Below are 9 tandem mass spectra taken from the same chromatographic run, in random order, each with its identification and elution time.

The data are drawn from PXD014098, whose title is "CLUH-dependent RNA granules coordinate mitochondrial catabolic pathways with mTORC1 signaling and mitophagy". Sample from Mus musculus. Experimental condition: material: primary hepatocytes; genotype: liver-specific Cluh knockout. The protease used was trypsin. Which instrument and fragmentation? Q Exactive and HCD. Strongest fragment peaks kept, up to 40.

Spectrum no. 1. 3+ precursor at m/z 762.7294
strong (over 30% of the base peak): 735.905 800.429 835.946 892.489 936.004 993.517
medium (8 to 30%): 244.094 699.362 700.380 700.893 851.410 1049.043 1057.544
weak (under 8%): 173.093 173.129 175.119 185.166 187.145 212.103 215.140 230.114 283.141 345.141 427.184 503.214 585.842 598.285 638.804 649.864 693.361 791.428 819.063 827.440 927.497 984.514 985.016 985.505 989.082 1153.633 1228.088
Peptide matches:
1. ATQDSLAEATQLAEERIGNIR [99%]
Peaks accounted for: 835.95 is y15^2, 993.52 is y18^2, 800.43 is y14^2, 936.00 is y17^2, 892.49 is y16^2, 735.91 is y13^2, 1057.54 is y19^2, 700.38 is y12^2, 1049.04 is y19-NH3^2, 244.09 is internal QD, 791.43 is y14-H2O^2, 283.14 is b3-H2O, 985.02 is y18-H2O^2 iso1, 173.09 is b2, 1153.63 is y10-NH3, 598.29 is b6-H2O, 649.86 is y11^2, 175.12 is y1, 345.14 is internal TQD, 984.51 is y18-H2O^2, 230.11 is internal TQ, 503.21 is b5, 827.44 is y15-NH3^2, 927.50 is y17-NH3^2, 212.10 is internal TQ-H2O
tR = 157.6 min

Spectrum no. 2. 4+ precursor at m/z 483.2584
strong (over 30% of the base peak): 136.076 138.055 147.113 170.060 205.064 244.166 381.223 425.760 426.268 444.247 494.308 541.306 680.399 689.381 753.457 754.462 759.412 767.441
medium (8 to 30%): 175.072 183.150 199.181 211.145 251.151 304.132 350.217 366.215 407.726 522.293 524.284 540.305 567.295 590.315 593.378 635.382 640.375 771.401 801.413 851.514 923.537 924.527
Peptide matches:
1. DSKLPFTAM[+15.9949]GVSSVIHPK [99%]
Peaks accounted for: 244.17 is y2, 767.44 is y7, 494.31 is y4, 541.31 is b5, 444.25 is b4, 680.40 is y6, 147.11 is y1, 381.22 is y3, 205.06 is internal M[+15.9949]G, 183.15 is internal LP-CO, 923.54 is y9, 211.15 is internal LP, 771.40 is b7-H2O, 593.38 is y5, 304.13 is internal M[+15.9949]GV, 251.15 is internal IH, 175.07 is a2, 350.22 is internal VIH
tR = 124.1 min

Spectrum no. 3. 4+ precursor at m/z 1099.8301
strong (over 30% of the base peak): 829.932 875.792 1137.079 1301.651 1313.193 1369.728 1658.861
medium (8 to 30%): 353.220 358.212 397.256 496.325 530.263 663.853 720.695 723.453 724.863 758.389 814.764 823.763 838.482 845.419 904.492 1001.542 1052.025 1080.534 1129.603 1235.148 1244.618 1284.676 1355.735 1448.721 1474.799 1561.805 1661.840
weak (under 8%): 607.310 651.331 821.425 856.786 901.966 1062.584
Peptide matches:
1. TRAFITHGGTNGIYEAIYHGIPVVGIPLFGDQYDNIVHLK [99%]
Peaks accounted for: 1369.73 is b26^2, 829.93 is y14^2, 1658.86 is y14, 1313.19 is b25^2, 1137.08 is b21^2, 1301.65 is y11, 875.79 is b25^3, 1448.72 is y12, 758.39 is b21^3, 397.26 is y3, 724.86 is y12^2, 1284.68 is b24^2, 1001.54 is y8, 1235.15 is b23^2, 1080.53 is b20^2, 1474.80 is b28^2, 496.33 is y4, 838.48 is y7, 1129.60 is y9, 823.76 is b23^3, 1052.03 is b19^2, 353.22 is internal PVVG, 723.45 is y6, 530.26 is internal PLFGD, 720.70 is b20^3, 845.42 is b16^2, 663.85 is b13^2, 1561.81 is y13, 358.21 is internal PLF, 821.43 is y14-NH3^2, 901.97 is b17^2, 607.31 is b12^2, 856.79 is b24^3, 651.33 is y11^2, 1062.58 is y19^2
tR = 221.8 min

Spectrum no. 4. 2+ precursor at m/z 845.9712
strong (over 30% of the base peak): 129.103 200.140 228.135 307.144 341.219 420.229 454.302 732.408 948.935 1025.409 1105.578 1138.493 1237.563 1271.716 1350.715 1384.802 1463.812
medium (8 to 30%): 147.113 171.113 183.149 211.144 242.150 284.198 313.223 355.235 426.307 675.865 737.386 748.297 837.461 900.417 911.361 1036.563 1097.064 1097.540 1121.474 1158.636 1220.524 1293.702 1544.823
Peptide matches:
1. NILGGTVFREAIIC[+57.0215]K [99%]
Peaks accounted for: 200.14 is a2, 307.14 is y2, 228.14 is b2, 1350.72 is y12, 1384.80 is b13, 341.22 is b3, 732.41 is y13^2, 1463.81 is y13, 1271.72 is b12, 420.23 is y3, 129.10 is y1-H2O, 147.11 is y1, 837.46 is p-NH3^2, 313.22 is a3, 1158.64 is b11, 171.11 is internal LG, 675.87 is y12^2, 1036.56 is y8, 1544.82 is b14, 284.20 is internal ILG, 1293.70 is y11
tR = 142.0 min

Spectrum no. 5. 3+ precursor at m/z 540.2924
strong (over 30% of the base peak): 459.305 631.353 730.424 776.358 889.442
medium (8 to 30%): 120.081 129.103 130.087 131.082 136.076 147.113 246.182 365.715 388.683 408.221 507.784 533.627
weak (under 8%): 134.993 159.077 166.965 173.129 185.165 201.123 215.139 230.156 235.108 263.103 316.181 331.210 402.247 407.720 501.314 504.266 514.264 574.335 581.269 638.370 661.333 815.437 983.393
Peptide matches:
1. LRDEFDIVGDVRGK [99%]
Peaks accounted for: 776.36 is b6, 631.35 is y6, 889.44 is b7, 459.31 is y4, 730.42 is y7, 120.08 is imm. F, 147.11 is y1, 129.10 is y1-H2O, 365.72 is y7^2, 388.68 is b6^2, 130.09 is y1-NH3, 514.26 is b4, 574.34 is y5, 316.18 is y6^2, 230.16 is y4^2, 661.33 is b5, 235.11 is internal FD-CO, 263.10 is internal FD
tR = 102.4 min

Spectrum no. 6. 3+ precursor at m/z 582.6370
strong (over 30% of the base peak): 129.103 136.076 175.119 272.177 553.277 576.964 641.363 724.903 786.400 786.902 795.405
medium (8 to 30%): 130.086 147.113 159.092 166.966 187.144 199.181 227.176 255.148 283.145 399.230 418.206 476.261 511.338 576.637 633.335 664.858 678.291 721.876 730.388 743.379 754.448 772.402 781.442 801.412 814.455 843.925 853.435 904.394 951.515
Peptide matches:
1. RELLELASRMENER [99%]
Peaks accounted for: 576.96 is p-NH3^3, 175.12 is y1, 553.28 is y9^2, 641.36 is b5, 786.90 is b13^2 iso1, 786.40 is b13^2, 795.41 is y13^2, 199.18 is internal LL-CO, 576.64 is p-H2O^3, 678.29 is y5, 418.21 is y3, 664.86 is b11^2, 754.45 is b6, 904.39 is y7-NH3, 227.18 is internal LL, 721.88 is b12^2
tR = 96.8 min

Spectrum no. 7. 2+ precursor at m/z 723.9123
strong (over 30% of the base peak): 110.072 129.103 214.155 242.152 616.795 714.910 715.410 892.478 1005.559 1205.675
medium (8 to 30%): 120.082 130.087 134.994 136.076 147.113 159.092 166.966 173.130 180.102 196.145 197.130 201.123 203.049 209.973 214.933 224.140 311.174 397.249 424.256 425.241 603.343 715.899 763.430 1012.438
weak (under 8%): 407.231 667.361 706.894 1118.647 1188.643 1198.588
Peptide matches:
1. QISILESVNTSKK [99%]
Peaks accounted for: 715.41 is p-NH3^2, 714.91 is p-H2O^2, 214.16 is a2, 1205.68 is y11, 1005.56 is y9, 892.48 is y8, 129.10 is y1-H2O, 242.15 is b2, 147.11 is y1, 425.24 is b4-NH3, 763.43 is y7, 224.14 is b2-H2O, 173.13 is internal IS-CO, 424.26 is b4-H2O, 130.09 is y1-NH3, 311.17 is b3-H2O, 201.12 is internal IS, 603.34 is y11^2, 1188.64 is y11-NH3, 1118.65 is y10, 667.36 is b6-NH3
tR = 90.0 min

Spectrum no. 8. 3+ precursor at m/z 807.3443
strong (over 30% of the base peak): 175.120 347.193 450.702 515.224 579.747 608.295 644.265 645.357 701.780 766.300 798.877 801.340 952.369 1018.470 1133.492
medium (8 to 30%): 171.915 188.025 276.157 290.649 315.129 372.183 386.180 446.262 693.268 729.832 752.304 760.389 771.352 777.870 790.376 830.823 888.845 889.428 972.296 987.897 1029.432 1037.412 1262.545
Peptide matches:
1. GRQEHYEEEEDEEDGAAVAEK [99%]
Peaks accounted for: 579.75 is b9^2, 515.22 is b8^2, 701.78 is b11^2, 450.70 is b7^2, 644.27 is b10^2, 347.19 is y3, 1133.49 is y11, 608.30 is b5, 801.34 is p-H2O^3, 766.30 is b12^2, 952.37 is b16^2, 645.36 is y7, 1018.47 is y10, 446.26 is y4, 987.90 is b17^2, 1262.55 is y12, 760.39 is y8, 889.43 is y9, 1037.41 is b18^2, 372.18 is y8-NH3^2, 830.82 is b13^2, 1029.43 is b8, 386.18 is b6^2, 693.27 is b11-NH3^2, 771.35 is b6, 276.16 is y2, 752.30 is y14-NH3^2, 315.13 is internal DGAA
tR = 38.4 min

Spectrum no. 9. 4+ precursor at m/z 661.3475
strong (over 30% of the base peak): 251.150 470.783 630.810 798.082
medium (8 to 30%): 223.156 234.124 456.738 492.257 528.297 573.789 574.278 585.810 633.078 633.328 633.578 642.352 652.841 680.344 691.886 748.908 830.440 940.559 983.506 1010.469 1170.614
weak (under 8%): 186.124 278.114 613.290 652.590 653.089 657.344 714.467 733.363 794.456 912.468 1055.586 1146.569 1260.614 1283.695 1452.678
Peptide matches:
1. LHGVRDYAAYNVLDDPELRQGIK [99%]
Peaks accounted for: 470.78 is y8^2, 798.08 is y21^3, 630.81 is b11^2, 251.15 is b2, 940.56 is y8, 633.33 is y22^4 iso1, 642.35 is y11^2, 983.51 is b9, 633.58 is y22^4 iso2, 633.08 is y22^4, 492.26 is b9^2, 748.91 is y13^2, 528.30 is y9^2, 573.79 is b10^2, 680.34 is b12^2, 691.89 is y12^2, 1170.61 is y10, 456.74 is b8^2, 585.81 is y10^2, 830.44 is y14^2, 223.16 is a2, 912.47 is b8, 1146.57 is b10, 278.11 is internal YN, 1283.70 is y11, 714.47 is y6, 1260.61 is b11, 1055.59 is y9
tR = 123.8 min